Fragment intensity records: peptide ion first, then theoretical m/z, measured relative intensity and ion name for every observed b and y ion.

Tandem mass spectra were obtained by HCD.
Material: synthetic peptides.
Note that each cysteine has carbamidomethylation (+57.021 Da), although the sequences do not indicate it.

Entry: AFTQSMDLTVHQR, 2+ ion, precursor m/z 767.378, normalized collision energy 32
175.119 20 y1
219.113 36 b2
303.178 22 y2
320.160 11 b3
440.236 46 y3
448.219 1 b4
500.256 2 y8++
535.251 7 b5
539.305 22 y4
543.772 6 y9++
607.801 6 y10++
640.353 41 y5
658.325 20 y11++
731.859 4 y12++
753.437 45 y6
781.319 2 b7
868.464 53 y7
999.504 46 y8
1086.536 100 y9
1214.595 23 y10
1231.578 3 b11
1315.642 23 y11

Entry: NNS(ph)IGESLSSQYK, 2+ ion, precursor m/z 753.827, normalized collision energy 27
147.113 6 y1
229.093 18 b2
310.176 11 y2
396.091 10 b3
438.235 3 y3
525.267 12 y4
566.197 1 b5
612.299 26 y5
695.240 1 b6
725.383 19 y6
812.415 37 y7
941.457 15 y8
998.479 100 y9
1111.563 26 y10
1278.561 8 y11

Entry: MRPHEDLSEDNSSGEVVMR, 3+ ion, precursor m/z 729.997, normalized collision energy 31
175.119 17 y1
261.634 5 b4++
288.149 31 b2
306.159 14 y2
326.155 10 b5++
383.669 100 b6++
385.202 2 b3
405.228 21 y3
440.211 23 b7++
483.727 25 b8++
504.296 29 y4
522.261 23 b4
548.248 11 b9++
605.761 32 b10++
633.339 17 y5
651.303 15 b5
662.783 18 b11++
690.360 65 y6
706.299 10 b12++
766.330 52 b6
777.392 74 y7
842.847 5 b15++
864.424 46 y8
879.414 23 b7
941.915 2 b17++
966.446 12 b8
978.467 25 y9
1093.494 19 y10
1095.489 12 b9
1210.516 16 b10
1222.537 12 y11
1309.569 13 y12
1324.559 5 b11
1537.680 2 y14

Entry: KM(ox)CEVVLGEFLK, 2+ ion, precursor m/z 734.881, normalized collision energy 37
147.113 100 y1
260.197 74 y2
276.138 17 b2
382.177 5 b6++
407.265 65 y3
436.168 3 b3
438.720 3 b7++
467.230 5 b8++
536.308 17 y4
565.211 8 b4
593.329 80 y5
664.279 27 b5
706.413 70 y6
763.348 41 b6
805.482 50 y7
876.432 17 b7
904.550 27 y8
933.453 18 b8
1033.593 17 y9
1062.496 24 b9
1193.623 33 y10
1209.564 6 b10
1340.659 5 y11

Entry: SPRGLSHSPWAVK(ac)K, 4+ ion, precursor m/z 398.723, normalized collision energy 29
147.113 11 y1
185.092 3 b2
208.647 8 y3++
244.166 4 y4++
274.812 1 b8+++
299.669 1 b6++
317.218 100 y2
368.198 33 b7++
369.189 9 b10+++
385.732 11 y6++
392.868 1 b11+++
398.215 10 b4
411.714 55 b8++
416.287 62 y3
460.241 35 b9++
487.324 69 y4
502.284 3 y13+++
511.299 13 b5
553.281 18 b10++
588.799 17 b11++
598.331 19 b6
673.403 7 y5
735.390 13 b7
770.456 6 y6
822.422 22 b8

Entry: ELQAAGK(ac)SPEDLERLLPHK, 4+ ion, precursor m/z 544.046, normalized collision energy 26
147.113 4 y1
243.134 4 b2
370.701 5 b7++
371.193 5 b3
381.224 11 y3
414.217 1 b8++
442.230 4 b4
449.586 27 y11+++
478.596 6 y12+++
513.267 7 b5
535.298 7 y13+++
554.305 9 y14+++
560.827 6 y9++
570.288 4 b6
577.984 9 y15+++
601.664 7 y16+++
625.349 5 y10++
644.350 5 y17+++
673.875 100 y11++
717.391 73 y12++
740.394 5 b7
802.444 4 y13++
830.954 7 y14++
866.473 2 y15++

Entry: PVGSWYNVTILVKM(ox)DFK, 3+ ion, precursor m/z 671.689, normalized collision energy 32
147.113 31 y1
197.128 74 b2
254.150 26 b3
294.181 100 y2
341.182 15 b4
392.207 4 y6++
409.208 8 y3
448.749 11 y7++
505.291 7 y8++
527.261 18 b5
555.815 13 y9++
556.244 27 y4
605.349 6 y10++
662.371 13 y11++
684.339 55 y5
690.325 34 b6
743.902 21 y12++
783.407 57 y6
804.367 44 b7
836.942 13 y13++
860.442 14 b15++
880.458 9 y14++
896.491 75 y7
903.436 30 b8
908.969 69 y15++
958.503 17 y16++
1004.484 16 b9
1009.575 36 y8
1110.623 58 y9
1117.568 10 b10
1209.691 16 y10
1230.652 5 b11
1323.734 22 y11
1486.797 10 y12